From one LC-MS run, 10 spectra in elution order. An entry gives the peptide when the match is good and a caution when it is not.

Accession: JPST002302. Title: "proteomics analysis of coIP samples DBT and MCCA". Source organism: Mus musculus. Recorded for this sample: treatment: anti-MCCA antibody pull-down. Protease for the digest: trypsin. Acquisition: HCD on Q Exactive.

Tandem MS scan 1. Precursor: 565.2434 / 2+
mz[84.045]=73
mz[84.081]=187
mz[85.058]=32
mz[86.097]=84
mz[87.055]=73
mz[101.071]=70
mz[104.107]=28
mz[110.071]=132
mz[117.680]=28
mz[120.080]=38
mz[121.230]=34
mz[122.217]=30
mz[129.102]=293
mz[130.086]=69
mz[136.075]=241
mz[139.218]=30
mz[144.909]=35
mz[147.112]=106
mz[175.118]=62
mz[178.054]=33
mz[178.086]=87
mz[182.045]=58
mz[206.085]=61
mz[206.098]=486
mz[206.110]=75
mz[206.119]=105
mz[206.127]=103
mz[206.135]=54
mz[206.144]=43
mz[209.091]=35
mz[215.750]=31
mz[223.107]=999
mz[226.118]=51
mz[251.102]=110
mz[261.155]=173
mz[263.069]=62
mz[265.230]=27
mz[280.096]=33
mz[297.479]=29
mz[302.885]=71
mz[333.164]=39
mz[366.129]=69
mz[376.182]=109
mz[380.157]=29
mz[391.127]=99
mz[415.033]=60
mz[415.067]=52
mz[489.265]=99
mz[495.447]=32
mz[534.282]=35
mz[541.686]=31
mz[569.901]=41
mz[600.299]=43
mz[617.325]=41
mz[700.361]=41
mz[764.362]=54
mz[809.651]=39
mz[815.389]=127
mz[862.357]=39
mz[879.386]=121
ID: SYDM[Oxidation]QIDNK (confidence 99%)
Mods: oxidation on M4
Calculated monoisotopic mass: 1128.4757 Da
Matched intensity: 61%
Cleavages seen: 7 of 8
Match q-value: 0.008
From protein: Methylcrotonoyl-CoA carboxylase subunit alpha, mitochondrial (Mccc1, Q99MR8)
Location: 569-577
Peak assignments: 84.045 [immonium Q-NH3] | 84.081 [immonium K-NH3] | 86.097 [immonium L/I] | 87.055 [immonium N] | 101.071 [immonium Q] | 129.102 [y1-H2O] | 130.086 [y1-NH3] | 136.075 [immonium Y] | 147.112 [y1] | 223.107 [a2] | 251.102 [b2] | 261.155 [y2] | 263.069 [int(DM[Oxidation])] | 366.129 [b3] | 376.182 [y3] | 391.127 [int(DM[Oxidation]Q)] | 489.265 [y4] | 600.299 [y5-NH3] | 617.325 [y5] | 700.361 [y6-CH4SO] | 764.362 [y6] | 815.389 [y7-CH4SO] | 862.357 [y7-NH3] | 879.386 [y7]

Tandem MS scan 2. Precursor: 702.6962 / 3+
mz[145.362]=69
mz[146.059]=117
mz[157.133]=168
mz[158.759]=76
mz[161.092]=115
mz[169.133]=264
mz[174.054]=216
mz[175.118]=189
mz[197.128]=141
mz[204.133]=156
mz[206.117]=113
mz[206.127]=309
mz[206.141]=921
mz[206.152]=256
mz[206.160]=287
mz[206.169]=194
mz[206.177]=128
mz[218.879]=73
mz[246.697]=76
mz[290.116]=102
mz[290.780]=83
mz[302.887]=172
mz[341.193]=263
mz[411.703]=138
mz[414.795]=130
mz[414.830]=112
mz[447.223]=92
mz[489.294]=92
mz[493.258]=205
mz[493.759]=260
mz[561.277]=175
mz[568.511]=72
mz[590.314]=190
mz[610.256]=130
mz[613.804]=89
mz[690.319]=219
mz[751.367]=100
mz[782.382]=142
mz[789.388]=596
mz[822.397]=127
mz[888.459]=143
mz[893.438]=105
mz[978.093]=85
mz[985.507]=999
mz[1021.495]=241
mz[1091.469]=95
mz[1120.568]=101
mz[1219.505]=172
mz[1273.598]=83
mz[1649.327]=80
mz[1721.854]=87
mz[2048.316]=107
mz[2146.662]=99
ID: STSKSIM[Oxidation]AAAGVPVVEGYHGK as its M+1 isotope (confidence 99%)
Mods: oxidation on M7
Calculated monoisotopic mass: 2104.0623 Da
Matched intensity: 42%
Cleavages seen: 11 of 20
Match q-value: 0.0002
From protein: Methylcrotonoyl-CoA carboxylase subunit alpha, mitochondrial (Mccc1, Q99MR8)
Location: 160-180
Peak assignments: 161.092 [a2] | 204.133 [y2] | 290.116 [int(M[Oxidation]AA)] | 341.193 [y3] | 411.703 [b8^2+] | 447.223 [b9^2+] | 493.258 [y9^2+] | 493.759 [y9^2+ isotope] | 561.277 [y5] | 690.319 [y6] | 751.367 [b7] | 789.388 [y7] | 822.397 [b8] | 888.459 [y8] | 893.438 [b9] | 985.507 [y9] | 1021.495 [b11] | 1120.568 [b12]

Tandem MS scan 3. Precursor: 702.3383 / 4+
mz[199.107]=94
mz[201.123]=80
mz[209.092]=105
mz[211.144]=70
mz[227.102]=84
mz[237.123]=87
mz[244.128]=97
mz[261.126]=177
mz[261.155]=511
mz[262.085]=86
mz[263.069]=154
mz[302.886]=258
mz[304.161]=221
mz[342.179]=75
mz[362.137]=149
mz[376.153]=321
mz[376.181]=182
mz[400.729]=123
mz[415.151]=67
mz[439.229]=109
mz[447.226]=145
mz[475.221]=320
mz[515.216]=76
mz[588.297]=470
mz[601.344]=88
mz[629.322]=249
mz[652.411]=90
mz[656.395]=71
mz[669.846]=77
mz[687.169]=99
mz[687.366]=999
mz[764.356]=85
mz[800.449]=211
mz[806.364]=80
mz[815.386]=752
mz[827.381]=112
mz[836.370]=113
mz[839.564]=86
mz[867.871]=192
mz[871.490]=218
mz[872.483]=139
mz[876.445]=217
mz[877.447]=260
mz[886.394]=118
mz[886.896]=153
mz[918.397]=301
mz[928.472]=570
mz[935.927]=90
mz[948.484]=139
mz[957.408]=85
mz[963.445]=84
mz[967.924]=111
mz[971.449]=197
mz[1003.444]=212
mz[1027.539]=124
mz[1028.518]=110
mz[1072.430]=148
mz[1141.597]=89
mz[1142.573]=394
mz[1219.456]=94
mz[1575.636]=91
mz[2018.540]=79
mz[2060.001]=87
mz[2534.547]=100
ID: SGKSDIVIAVTYNRDGSYDM[Oxidation]QIDNK as its M+1 isotope (confidence 90%)
Mods: oxidation on M20
Calculated monoisotopic mass: 2804.3287 Da
Matched intensity: 44%
Cleavages seen: 9 of 24
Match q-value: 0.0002
From protein: Methylcrotonoyl-CoA carboxylase subunit alpha, mitochondrial (Mccc1, Q99MR8)
Location: 553-577
Peak assignments: 244.128 [y2-NH3] | 261.155 [y2] | 342.179 [b4-H2O] | 376.181 [y3] | 400.729 [b8^2+] | 588.297 [b6] | 687.366 [b7] | 764.356 [y6] | 800.449 [b8] | 815.386 [y7-CH4SO] | 867.871 [y14^2+] | 871.490 [b9] | 886.394 [y15-CH4SO^2+] | 886.896 [y15-CH4SO^2+ isotope] | 918.397 [y15^2+] | 935.927 [y16-CH4SO^2+] | 967.924 [y16^2+] | 971.449 [y17-CH4SO^2+] | 1003.444 [y17^2+]

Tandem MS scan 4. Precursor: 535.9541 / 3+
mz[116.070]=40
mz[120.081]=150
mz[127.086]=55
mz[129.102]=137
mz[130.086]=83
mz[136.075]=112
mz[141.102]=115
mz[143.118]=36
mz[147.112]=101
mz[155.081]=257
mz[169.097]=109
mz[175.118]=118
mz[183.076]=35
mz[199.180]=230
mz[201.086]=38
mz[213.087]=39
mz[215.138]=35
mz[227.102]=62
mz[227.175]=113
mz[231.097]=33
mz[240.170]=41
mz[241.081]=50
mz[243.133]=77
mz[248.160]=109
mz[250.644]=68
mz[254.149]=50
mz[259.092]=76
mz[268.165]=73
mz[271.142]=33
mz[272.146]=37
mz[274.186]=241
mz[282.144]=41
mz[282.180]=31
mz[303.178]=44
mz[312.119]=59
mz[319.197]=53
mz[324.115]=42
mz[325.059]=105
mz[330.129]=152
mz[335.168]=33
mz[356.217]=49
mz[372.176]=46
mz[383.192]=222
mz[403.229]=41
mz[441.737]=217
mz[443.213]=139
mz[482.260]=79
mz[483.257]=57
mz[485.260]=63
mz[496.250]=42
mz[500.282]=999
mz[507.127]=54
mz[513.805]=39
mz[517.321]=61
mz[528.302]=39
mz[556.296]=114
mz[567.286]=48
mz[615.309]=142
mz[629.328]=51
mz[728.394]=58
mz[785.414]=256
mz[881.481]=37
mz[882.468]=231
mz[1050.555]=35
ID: IIEEAPAPGIN[Deamidated]PEVR (confidence 99%)
Mods: deamidation on N11
Calculated monoisotopic mass: 1604.8410 Da
Matched intensity: 74%
Cleavages seen: 12 of 14
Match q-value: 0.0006
From protein: Methylcrotonoyl-CoA carboxylase subunit alpha, mitochondrial (Mccc1, Q99MR8)
Location: 281-295
Peak assignments: 127.086 [int(PG-CO)] | 141.102 [int(AP-CO)] | 155.081 [int(PG)] | 169.097 [int(AP)] | 175.118 [y1] | 183.076 [int(EA-H2O)] | 199.180 [a2] | 201.086 [int(EA)] | 213.087 [int(N[Deamidated]P)] | 215.138 [int(IE-CO)] | 227.102 [int(PE)] | 227.175 [b2] | 231.097 [int(EE-CO)] | 241.081 [int(EE-H2O)] | 243.133 [int(IE)] | 250.644 [y4^2+] | 259.092 [int(EE)] | 268.165 [int(PGI)] | 274.186 [y2] | 312.119 [int(EEA-H2O)] | 330.129 [int(EEA)] | 356.217 [b3] | 372.176 [int(IEE)] | 383.192 [int(PGIN[Deamidated])] | 403.229 [y3] | 441.737 [y8^2+] | 443.213 [int(IEEA)] | 483.257 [y4-NH3] | 485.260 [b4] | 500.282 [y4] | 528.302 [a5] | 556.296 [b5] | 615.309 [y5] | 728.394 [y6] | 785.414 [y7] | 882.468 [y8] | 1050.555 [y10]

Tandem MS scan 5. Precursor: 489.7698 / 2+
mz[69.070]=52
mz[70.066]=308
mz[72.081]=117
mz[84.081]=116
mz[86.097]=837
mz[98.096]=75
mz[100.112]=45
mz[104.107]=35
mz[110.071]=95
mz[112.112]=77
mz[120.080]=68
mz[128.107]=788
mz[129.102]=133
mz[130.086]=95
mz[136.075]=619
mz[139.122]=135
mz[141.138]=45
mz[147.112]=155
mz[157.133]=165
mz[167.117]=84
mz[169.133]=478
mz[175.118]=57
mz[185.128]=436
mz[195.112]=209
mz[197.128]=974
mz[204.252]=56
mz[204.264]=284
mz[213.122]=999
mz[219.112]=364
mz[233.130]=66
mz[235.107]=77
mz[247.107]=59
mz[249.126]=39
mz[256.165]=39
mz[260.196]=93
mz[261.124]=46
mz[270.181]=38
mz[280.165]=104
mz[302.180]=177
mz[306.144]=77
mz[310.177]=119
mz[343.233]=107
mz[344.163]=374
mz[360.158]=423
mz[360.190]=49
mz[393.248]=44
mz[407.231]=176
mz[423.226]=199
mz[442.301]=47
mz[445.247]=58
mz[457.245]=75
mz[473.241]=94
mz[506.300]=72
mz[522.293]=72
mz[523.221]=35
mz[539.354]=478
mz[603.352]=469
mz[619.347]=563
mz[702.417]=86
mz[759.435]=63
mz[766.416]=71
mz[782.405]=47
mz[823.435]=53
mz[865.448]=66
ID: [Acetyl]-IGYPVM[Oxidation]IK (confidence 80%); alternatively other (confidence 20%)
Peak assignments: 70.066 [immonium P] | 72.081 [immonium V] | 84.081 [immonium K-NH3] | 86.097 [immonium L/I] | 128.107 [a1] | 129.102 [y1-H2O] | 130.086 [y1-NH3] | 136.075 [immonium Y] | 147.112 [y1] | 169.133 [int(PV-CO)] | 185.128 [a2] | 195.112 [b2-H2O] | 197.128 [int(PV)] | 213.122 [b2] | 233.130 [int(YP-CO)] | 260.196 [y2] | 261.124 [int(YP)] | 270.181 [y5-CH4SO^2+] | 302.180 [y5^2+] | 343.233 [y3-CH4SO] | 344.163 [int(PVM[Oxidation])] | 360.190 [int(YPV)] | 407.231 [y3] | 442.301 [y4-CH4SO] | 457.245 [int(PVM[Oxidation]I)] | 473.241 [b4] | 506.300 [y4] | 539.354 [y5-CH4SO] | 603.352 [y5] | 702.417 [y6-CH4SO] | 759.435 [y7-CH4SO] | 766.416 [y6] | 823.435 [y7]

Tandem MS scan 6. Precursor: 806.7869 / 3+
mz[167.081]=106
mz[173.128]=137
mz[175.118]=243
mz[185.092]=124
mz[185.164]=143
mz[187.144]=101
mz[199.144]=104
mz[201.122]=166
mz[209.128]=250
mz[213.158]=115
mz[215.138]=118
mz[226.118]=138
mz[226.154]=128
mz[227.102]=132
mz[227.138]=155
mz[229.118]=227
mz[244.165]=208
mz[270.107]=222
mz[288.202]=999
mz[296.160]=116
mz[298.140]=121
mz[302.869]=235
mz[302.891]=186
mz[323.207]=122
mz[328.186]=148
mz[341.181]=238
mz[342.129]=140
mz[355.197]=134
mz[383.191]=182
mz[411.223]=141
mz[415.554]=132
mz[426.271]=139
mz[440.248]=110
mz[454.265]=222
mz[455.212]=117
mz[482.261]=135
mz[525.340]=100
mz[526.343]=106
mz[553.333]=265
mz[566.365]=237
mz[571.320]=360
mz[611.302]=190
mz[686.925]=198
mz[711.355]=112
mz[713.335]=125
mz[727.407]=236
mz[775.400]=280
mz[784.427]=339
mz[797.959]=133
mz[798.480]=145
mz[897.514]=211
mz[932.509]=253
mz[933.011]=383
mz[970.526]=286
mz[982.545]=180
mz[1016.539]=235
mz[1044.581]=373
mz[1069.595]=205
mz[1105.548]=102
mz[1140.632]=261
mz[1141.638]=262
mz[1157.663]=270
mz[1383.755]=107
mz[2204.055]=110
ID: ARDIVPGDIVE[Methyl]VAVGDKVPADIR (confidence 20%); alternatively ARDIVPGDIVE[Methyl]VAVGDKVPADLR (confidence 20%); alternatively other (confidence 60%)
I/L variants: identical fragment masses.
Peak assignments, assuming the first: 175.118 [y1] | 270.107 [int(PGD)] | 288.202 [y2] | 328.186 [int(DIV)] | 383.191 [int(PGDI)] | 440.248 [int(DKVP)] | 482.261 [int(PGDIV)] | 571.320 [y5] | 797.959 [y15^2+] | 798.480 [y7] | 932.509 [y18^2+] | 933.011 [y18^2+ isotope] | 970.526 [y9] | 1069.595 [y10] | 1140.632 [y11] | 1141.638 [y11 isotope]

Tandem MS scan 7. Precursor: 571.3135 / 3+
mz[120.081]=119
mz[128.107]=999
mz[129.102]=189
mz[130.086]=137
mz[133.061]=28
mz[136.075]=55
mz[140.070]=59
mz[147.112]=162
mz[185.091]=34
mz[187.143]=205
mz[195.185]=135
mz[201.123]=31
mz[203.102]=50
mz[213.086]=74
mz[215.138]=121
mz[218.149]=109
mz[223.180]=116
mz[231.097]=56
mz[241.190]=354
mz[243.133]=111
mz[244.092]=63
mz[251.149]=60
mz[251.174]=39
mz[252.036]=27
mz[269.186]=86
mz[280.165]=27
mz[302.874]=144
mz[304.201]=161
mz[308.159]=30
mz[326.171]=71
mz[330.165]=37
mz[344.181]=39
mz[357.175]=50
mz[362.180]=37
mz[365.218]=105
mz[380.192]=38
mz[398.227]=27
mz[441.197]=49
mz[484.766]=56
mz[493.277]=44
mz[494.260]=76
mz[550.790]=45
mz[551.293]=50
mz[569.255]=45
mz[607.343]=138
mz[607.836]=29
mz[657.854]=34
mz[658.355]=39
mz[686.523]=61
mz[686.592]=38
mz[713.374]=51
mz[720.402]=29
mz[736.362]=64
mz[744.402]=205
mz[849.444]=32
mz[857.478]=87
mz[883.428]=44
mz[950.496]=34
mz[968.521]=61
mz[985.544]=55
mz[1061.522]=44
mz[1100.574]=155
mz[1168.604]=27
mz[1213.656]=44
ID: [Acetyl]-LLETIDQLHLEFAK (confidence 85%); alternatively other (confidence 15%)
Mods: acetylation on the N-terminus
Calculated monoisotopic mass: 1710.9192 Da
Matched intensity: 77%
Cleavages seen: 12 of 13
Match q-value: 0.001
From protein: Alpha-actinin-2 (Actn2, Q9JI91)
Location: 510-523
Peak assignments: 120.081 [immonium F] | 128.107 [a1] | 129.102 [y1-H2O] | 130.086 [y1-NH3] | 147.112 [y1] | 187.143 [int(TI-CO)] | 201.123 [y2-NH3] | 203.102 [int(ET-CO)] | 213.086 [int(ET-H2O)] | 215.138 [int(TI)] | 218.149 [y2] | 231.097 [int(ET)] | 241.190 [a2] | 243.133 [int(LE)] | 244.092 [int(DQ)] | 251.149 [int(LH)] | 251.174 [b2-H2O] | 269.186 [b2] | 326.171 [int(LET-H2O)] | 330.165 [int(TID)] | 344.181 [int(LET)] | 357.175 [int(IDQ)] | 362.180 [int(HLE-H2O)] | 365.218 [y3] | 380.192 [int(HLE)] | 398.227 [b3] | 484.766 [y8-NH3^2+] | 493.277 [y8^2+] | 494.260 [y4] | 550.790 [y9^2+] | 551.293 [y9^2+ isotope] | 607.343 [y5] | 657.854 [y11^2+] | 658.355 [y11^2+ isotope] | 713.374 [y12-H2O^2+] | 744.402 [y6] | 857.478 [y7] | 968.521 [b8] | 985.544 [y8] | 1100.574 [y9] | 1213.656 [y10]

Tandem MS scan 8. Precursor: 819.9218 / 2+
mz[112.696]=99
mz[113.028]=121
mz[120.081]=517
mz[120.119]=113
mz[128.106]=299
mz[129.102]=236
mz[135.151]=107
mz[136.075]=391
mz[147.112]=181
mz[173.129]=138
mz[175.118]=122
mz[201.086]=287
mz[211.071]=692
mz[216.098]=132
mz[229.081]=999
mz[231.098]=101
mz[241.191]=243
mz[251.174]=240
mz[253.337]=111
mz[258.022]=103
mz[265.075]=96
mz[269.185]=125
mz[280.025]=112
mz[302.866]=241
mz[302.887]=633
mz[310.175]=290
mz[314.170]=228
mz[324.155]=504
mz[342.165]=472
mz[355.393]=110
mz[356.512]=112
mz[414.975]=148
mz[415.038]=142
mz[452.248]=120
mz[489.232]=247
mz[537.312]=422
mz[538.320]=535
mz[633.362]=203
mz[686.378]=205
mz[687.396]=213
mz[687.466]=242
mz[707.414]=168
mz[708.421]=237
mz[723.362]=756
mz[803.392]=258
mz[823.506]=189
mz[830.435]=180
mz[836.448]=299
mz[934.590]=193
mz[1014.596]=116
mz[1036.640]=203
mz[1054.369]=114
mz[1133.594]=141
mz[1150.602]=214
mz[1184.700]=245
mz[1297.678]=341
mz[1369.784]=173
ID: [Delta:H(2)C(2)]-DSIFSNLIGQLDYK (confidence 85%); alternatively other (confidence 15%)
Mods: an acetaldehyde adduct on the N-terminus
Calculated monoisotopic mass: 1637.8301 Da
Matched intensity: 48%
Cleavages seen: 7 of 13
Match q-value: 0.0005
From protein: Trifunctional enzyme subunit alpha, mitochondrial (Hadha, Q8BMS1)
Location: 423-436
Peak assignments: 120.081 [immonium F] | 129.102 [y1-H2O] | 136.075 [immonium Y] | 147.112 [y1] | 201.086 [a2] | 211.071 [b2-H2O] | 229.081 [b2] | 310.175 [y2] | 314.170 [a3] | 324.155 [b3-H2O] | 342.165 [b3] | 489.232 [b4] | 723.362 [y6] | 803.392 [b7] | 836.448 [y7] | 1150.602 [y10] | 1297.678 [y11]

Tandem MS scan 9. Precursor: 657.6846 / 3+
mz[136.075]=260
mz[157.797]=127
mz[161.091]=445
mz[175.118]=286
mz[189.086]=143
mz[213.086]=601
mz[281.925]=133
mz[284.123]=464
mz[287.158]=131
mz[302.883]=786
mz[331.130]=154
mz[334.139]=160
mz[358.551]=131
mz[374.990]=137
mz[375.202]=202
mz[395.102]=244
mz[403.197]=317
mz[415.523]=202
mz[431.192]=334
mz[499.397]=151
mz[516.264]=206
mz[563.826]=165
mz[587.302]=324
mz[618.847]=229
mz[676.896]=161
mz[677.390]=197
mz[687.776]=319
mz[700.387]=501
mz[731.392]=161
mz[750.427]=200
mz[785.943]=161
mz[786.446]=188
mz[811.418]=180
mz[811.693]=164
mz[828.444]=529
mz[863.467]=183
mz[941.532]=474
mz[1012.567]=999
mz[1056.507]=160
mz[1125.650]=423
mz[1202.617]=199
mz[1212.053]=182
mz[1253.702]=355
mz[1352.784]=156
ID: TSPDAFVQIALQLAH[Carbamidomethyl]FR (confidence 75%); alternatively other (confidence 25%)
Peak assignments: 161.091 [a2] | 175.118 [y1] | 189.086 [b2] | 213.086 [int(PD)] | 284.123 [int(PDA)] | 334.139 [int(DAF)] | 375.202 [int(FVQ)] | 431.192 [int(PDAF)] | 516.264 [y3] | 587.302 [y4] | 618.847 [y10-NH3^2+] | 676.896 [y11^2+] | 700.387 [y5] | 750.427 [y12^2+] | 785.943 [y13^2+] | 786.446 [y13^2+ isotope] | 811.418 [y6-NH3] | 828.444 [y6] | 941.532 [y7] | 1012.567 [y8] | 1125.650 [y9] | 1253.702 [y10] | 1352.784 [y11]

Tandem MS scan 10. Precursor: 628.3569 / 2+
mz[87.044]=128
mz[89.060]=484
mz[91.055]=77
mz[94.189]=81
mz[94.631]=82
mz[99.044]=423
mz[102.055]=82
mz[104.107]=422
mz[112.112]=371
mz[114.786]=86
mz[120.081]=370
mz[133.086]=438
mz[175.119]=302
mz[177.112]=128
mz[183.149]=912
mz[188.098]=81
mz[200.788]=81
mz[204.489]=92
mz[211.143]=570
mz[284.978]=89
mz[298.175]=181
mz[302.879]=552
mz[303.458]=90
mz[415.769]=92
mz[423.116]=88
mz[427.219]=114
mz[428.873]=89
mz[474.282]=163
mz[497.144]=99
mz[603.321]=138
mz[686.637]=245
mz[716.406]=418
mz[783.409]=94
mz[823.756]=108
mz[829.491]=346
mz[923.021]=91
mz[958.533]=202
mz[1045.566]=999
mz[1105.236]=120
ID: [Delta:H(2)C(2)]-LASELLEWIR (confidence 75%); alternatively other (confidence 25%)
Peak assignments: 102.055 [immonium E] | 112.112 [a1] | 175.119 [y1] | 183.149 [a2] | 211.143 [b2] | 298.175 [b3] | 427.219 [b4] | 474.282 [y3] | 603.321 [y4] | 716.406 [y5] | 829.491 [y6] | 958.533 [y7] | 1045.566 [y8]